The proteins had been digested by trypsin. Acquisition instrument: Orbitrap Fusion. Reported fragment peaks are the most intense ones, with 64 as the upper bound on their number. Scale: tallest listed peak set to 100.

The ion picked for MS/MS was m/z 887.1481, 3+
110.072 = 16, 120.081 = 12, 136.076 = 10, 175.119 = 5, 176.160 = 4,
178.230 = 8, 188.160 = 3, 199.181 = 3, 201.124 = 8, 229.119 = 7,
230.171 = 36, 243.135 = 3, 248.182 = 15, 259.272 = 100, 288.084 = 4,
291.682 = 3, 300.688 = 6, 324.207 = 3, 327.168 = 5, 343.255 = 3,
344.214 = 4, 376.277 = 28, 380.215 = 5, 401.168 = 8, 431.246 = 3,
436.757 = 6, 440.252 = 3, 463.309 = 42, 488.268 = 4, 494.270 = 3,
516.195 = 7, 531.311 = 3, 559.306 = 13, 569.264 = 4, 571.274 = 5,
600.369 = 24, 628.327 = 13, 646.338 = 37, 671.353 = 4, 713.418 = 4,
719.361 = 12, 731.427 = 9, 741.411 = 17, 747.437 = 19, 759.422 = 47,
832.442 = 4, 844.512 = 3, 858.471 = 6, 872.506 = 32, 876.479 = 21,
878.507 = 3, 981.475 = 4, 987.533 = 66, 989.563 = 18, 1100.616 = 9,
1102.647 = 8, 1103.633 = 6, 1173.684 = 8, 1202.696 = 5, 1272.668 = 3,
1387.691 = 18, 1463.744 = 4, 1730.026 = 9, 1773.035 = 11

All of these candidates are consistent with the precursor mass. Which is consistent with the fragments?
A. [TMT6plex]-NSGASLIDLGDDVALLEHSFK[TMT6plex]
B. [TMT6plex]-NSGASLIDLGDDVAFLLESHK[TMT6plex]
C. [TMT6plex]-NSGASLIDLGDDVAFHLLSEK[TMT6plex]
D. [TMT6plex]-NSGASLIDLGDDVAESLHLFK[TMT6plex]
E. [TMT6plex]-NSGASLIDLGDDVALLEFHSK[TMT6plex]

E, [TMT6plex]-NSGASLIDLGDDVALLEFHSK[TMT6plex]. Matches among the b and y ions: 17 for A, 16 for B, 14 for C, 14 for D and 20 for E.

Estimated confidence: 99%
Annotated peaks: 110.072 imm. H; 120.081 imm. F; 201.124 internal SL; 229.119 internal ID; 230.171 whole tag; 243.135 internal LE; 288.084 internal GDD; 291.682 y3-H2O²⁺; 300.688 y3²⁺; 344.214 b1; 376.277 y1; 401.168 internal DLGD; 431.246 b2; 463.309 y2; 488.268 b3; 531.311 a4; 559.306 b4; 600.369 y3; 628.327 b5-H2O; 646.338 b5; 731.427 a6; 741.411 b6-H2O; 747.437 y4; 759.422 b6; 844.512 a7; 858.471 y5-H2O; 872.506 b7; 876.479 y5; 987.533 b8; 989.563 y6; 1100.616 b9; 1102.647 y7; 1173.684 y8; 1272.668 b11; 1387.691 b12